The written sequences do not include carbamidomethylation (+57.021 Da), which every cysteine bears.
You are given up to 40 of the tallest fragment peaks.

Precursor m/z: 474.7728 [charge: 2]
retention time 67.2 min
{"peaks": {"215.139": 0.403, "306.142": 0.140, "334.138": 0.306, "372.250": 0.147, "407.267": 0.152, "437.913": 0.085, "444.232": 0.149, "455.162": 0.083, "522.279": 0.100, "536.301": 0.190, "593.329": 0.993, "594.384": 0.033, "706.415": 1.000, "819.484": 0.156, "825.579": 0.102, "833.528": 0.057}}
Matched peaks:
| m/z | ion |
|---|---|
| 215.14 | a2 |
| 334.14 | int(GEF) |
| 407.27 | y3 |
| 536.30 | y4 |
| 593.33 | y5 |
| 706.42 | y6 |
| 819.48 | y7 |
Call: ELIGEFLK (99%)
Calculated mass: 947.5328 Da | Mass error: -1.8 ppm | Share of listed intensity explained: 78% | Observed mass: 947.531 Da | Stretches of unproven order: F6-K8

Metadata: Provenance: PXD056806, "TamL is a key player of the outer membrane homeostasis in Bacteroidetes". The biological material was derived from Flavobacterium johnsoniae. Sample details: medium: CYE medium. The proteins were cleaved with trypsin. The instrument was timsTOF Pro.